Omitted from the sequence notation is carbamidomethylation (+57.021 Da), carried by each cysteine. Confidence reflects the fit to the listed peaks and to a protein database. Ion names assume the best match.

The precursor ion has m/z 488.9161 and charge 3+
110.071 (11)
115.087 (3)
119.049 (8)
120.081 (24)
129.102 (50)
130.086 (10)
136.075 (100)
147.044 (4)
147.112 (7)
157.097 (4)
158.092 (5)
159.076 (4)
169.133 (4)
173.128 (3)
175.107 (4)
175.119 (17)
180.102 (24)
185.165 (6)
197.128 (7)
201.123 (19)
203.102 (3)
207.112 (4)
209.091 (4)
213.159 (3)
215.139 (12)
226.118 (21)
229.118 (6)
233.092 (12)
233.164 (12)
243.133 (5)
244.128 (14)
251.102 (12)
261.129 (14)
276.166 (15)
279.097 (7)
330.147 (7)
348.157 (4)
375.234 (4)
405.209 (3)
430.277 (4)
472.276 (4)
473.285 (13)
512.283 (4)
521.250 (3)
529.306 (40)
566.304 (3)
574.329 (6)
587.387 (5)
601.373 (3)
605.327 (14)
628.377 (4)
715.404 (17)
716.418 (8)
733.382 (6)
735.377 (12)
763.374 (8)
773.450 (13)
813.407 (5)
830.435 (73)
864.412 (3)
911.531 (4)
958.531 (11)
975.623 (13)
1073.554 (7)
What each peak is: y1 +R = 175.119; y2 +T = 276.166; y3 +E = 405.209; y5 +SL = 605.327; y6 +Q = 733.382; y7 +P = 830.435; y8 +K = 958.531; y9 +D = 1073.554; b2 +YD = 279.097; y1-NH3 = 158.092; y7-NH3 = 813.407; a2 = 251.102; immonium Y = 136.075
Best match: YDIDKPQSLETR
P(correct): 0.99
Chemical formula: C63H101N17O23 | Precursor error: +0.6 ppm | Bonds covered: 9 of 11

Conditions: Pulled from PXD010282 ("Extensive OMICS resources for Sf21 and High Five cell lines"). The study covers Spodoptera frugiperda and Trichoplusia ni. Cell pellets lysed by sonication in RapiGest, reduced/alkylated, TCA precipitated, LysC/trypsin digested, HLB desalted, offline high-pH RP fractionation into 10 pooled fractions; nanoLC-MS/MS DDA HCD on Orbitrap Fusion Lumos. Sample conditions: strain: Sf21; material: cells; extract: tryptic peptides, high pH reversed-phase prefractionated; method: MaxQuant Andromeda peak list, HCD FTMS. Protease used: trypsin. Processing: isotope clusters collapsed and converted to charge 1; other peaks left as measured.